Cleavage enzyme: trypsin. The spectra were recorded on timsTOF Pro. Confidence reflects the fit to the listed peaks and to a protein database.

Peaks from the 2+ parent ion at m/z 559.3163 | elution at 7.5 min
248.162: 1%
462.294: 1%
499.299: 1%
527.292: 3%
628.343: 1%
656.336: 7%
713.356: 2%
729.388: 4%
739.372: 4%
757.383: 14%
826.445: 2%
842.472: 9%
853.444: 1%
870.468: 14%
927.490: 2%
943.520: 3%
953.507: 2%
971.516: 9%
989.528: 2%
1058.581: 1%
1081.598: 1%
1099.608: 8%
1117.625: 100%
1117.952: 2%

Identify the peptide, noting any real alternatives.
#1 RLQEETLTK (confidence 0.99)

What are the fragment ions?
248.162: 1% y2
462.294: 1% y4
499.299: 1% a4
527.292: 3% b4
628.343: 1% a5
656.336: 7% b5
713.356: 2% ?
729.388: 4% a6
739.372: 4% b6-H2O
757.383: 14% b6
826.445: 2% ?
842.472: 9% a7
853.444: 1% b7-NH3
870.468: 14% b7
927.490: 2% ?
943.520: 3% a8
953.507: 2% b8-H2O
971.516: 9% b8
989.528: 2% ?
1058.581: 1% ?
1081.598: 1% ?
1099.608: 8% ?
1117.625: 100% precursor
1117.952: 2% ?